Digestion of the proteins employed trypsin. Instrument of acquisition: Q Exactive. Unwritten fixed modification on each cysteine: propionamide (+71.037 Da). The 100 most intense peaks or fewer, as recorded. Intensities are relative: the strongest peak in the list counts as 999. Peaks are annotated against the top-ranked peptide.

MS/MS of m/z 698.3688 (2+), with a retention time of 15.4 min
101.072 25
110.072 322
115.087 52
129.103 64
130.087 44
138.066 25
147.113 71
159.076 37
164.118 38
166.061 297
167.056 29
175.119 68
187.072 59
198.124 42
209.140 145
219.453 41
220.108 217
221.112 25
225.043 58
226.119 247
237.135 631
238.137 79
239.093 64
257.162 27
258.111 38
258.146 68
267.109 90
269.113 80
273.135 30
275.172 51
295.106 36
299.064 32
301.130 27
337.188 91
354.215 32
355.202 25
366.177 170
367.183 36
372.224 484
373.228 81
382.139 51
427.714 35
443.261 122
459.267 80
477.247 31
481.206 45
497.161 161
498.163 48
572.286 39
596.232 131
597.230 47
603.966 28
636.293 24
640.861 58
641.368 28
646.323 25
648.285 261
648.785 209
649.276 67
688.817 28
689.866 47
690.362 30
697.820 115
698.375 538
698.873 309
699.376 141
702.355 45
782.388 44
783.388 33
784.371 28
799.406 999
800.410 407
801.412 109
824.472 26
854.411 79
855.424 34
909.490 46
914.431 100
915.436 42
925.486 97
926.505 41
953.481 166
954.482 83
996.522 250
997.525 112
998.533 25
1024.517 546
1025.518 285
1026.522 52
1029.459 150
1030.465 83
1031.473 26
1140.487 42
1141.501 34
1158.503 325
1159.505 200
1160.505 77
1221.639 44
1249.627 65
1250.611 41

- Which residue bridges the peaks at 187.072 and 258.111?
  With a residue mass of 71.037, alanine (A) matches the gap of 71.039.

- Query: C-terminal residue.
  Lysine, written K.

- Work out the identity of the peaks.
  147.113 -> y1+, 275.172 -> y2+, 372.224 -> y3+, 443.261 -> y4+, 824.472 -> y8+, 640.861 -> y13++, 187.072 -> b2+, 258.111 -> b3+, 572.286 -> b6+, 854.411 -> b9+, 427.714 -> b9++, 953.481 -> b10+, 477.247 -> b10++, 1024.517 -> b11+, 1249.627 -> b13+, 129.103 -> y1-H2O+, 130.087 -> y1-NH3+, 257.162 -> y2-H2O+, 258.146 -> y2-NH3+, 354.215 -> y3-H2O+, 355.202 -> y3-NH3+, 159.076 -> a2+, 925.486 -> a10+, 996.522 -> a11+, 1221.639 -> a13+, 689.866 -> p-NH3++, 698.375 -> p++, 101.072 -> imm(Q), 373.228 -> y3+ isotope, 641.368 -> y13++ isotope, 690.362 -> p-NH3++ isotope, 698.873 -> p++ isotope, 699.376 -> p++ 2nd isotope, 954.482 -> b10+ isotope, 997.525 -> a11+ isotope, 998.533 -> a11+ 2nd isotope, 1025.518 -> b11+ isotope, 1026.522 -> b11+ 2nd isotope

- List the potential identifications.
  DAATGRPNAVAPQK
ID confidence: confident, 99%
Competing matches: n/a
Looks chimeric with: VHEDDPGGEAVNR, 2+, precursor 697.82. Ions: 175.119 -> y1+, 237.135 -> b2+, 366.177 -> b3+, 459.267 -> y4+, 481.206 -> b4+, 596.232 -> b5+, 702.355 -> y7+, 799.406 -> y8+, 914.431 -> y9+, 1029.459 -> y10+, 1158.503 -> y11+